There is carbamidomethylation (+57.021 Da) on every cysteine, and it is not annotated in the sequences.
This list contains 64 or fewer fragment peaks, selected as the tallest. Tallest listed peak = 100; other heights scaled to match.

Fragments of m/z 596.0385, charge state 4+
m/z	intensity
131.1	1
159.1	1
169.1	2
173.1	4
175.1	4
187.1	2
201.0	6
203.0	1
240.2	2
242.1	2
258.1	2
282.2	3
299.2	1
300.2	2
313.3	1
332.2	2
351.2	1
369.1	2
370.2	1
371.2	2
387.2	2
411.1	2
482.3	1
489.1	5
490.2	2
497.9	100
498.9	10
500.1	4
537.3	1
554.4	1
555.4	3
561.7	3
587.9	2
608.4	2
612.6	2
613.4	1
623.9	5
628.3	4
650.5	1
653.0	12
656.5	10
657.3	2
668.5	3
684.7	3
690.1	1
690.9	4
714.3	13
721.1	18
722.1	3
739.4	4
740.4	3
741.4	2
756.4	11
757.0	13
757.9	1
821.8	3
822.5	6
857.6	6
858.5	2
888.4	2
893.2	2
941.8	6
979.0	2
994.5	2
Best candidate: ISVAEPAAMAESDDPRGWSHVR (0.99)
PTMs: none; Theoretical neutral mass: 2380.1230 Da; Bonds covered: 10 of 21; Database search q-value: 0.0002; Protein: ATP phosphoribosyltransferase (hisG, A0A7Y7QXJ3); Position in protein: 100-121; Order not fixed by the main ion series: I1-S2, V3-P6, S12-D13, D14-S19, H20-V21
Ions assigned: y(8)++ or y(4) = 497.9, y(12)++ = 721.1, y(13)++ = 756.4, y(11)++ = 656.5, b(2) = 201.0, y(15)++ = 857.6, a(2) = 173.1, y(1) = 175.1, b(8) = 739.4, b(3)-H2O = 282.2, b(7) = 668.5, y(9)++ = 555.4, y(16)++ = 893.2, y(3) = 411.1

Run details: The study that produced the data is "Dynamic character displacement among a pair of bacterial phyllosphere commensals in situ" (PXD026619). The study's record names Rhizobium sp. Leaf68 and Sphingomonas sp. Leaf257. Protease used: trypsin. Acquired on Orbitrap Fusion with HCD. Low-resolution MS/MS; allow 0.5 m/z on fragment masses.